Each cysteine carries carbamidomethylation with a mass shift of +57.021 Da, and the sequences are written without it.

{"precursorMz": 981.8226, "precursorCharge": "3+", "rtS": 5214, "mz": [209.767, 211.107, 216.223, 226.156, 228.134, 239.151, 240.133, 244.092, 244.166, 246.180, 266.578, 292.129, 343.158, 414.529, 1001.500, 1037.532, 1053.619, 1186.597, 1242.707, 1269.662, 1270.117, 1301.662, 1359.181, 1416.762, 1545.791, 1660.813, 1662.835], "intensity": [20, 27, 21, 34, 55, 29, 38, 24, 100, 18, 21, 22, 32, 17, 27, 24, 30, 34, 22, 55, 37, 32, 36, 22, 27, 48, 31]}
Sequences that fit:
  VQDTGAGELADLIDEFSEGKIQFAYVK - 90%
Error: -3.0 ppm; Backbone bonds with an ion: 10 of 26; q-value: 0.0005; Protein: Actin binding protein (ASPBRDRAFT_49283, A0A1L9U2R1); Taxon: Aspergillus brasiliensis
Fragment matches: b2-17 at 211.107, b2 at 228.134, int. QD at 244.092, y2 at 246.180, b3 at 343.158, y17^2 at 1001.500, y9 at 1053.619, y21^2 at 1186.597, y11 at 1269.662, y12 at 1416.762, y13 at 1545.791, y14 at 1660.813

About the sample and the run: The biological source of the sample is Aspergillus brasiliensis CBS 101740. Recorded for this sample: strain: CBS 101740; material: conidia; treatment: pulsed light; dose: 1.24 J/cm2. The sample was digested using trypsin. What were the spectra measured on? Q Exactive HF.